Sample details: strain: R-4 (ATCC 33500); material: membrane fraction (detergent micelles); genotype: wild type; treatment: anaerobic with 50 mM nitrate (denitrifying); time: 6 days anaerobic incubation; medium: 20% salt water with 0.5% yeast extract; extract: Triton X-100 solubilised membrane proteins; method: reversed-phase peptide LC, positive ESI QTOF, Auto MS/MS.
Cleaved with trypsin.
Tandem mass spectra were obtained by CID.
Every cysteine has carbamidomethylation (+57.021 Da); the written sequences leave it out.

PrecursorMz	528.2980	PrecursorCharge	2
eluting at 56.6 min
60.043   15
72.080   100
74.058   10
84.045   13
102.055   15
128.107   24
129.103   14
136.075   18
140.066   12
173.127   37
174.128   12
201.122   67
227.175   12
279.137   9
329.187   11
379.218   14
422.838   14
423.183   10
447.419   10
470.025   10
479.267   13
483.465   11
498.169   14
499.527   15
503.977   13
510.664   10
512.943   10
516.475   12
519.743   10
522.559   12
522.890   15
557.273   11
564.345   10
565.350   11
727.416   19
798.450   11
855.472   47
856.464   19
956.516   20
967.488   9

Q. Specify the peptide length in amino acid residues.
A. Peptide length = 9 residues.

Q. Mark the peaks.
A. {"y4": 564.345, "y5": 727.416, "y6": 798.450, "y7": 855.472, "y8": 956.516, "b2": 201.122, "b4": 329.187, "a2": 173.127, "int. LI": 227.175, "immonium V": 72.080, "immonium Y": 136.075}

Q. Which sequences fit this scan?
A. VTGAYYLIR (0.99)

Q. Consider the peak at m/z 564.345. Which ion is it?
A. The peak at m/z 564.345 belongs to y4, i.e. the last 4 residues (YLIR), charge 1+.

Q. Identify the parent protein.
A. Transporter (HFX_6293, I3RB05), residues 377 to 385.

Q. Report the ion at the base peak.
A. Peak at m/z 72.080, assigned immonium V: the immonium ion of valine.

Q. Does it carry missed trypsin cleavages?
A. None.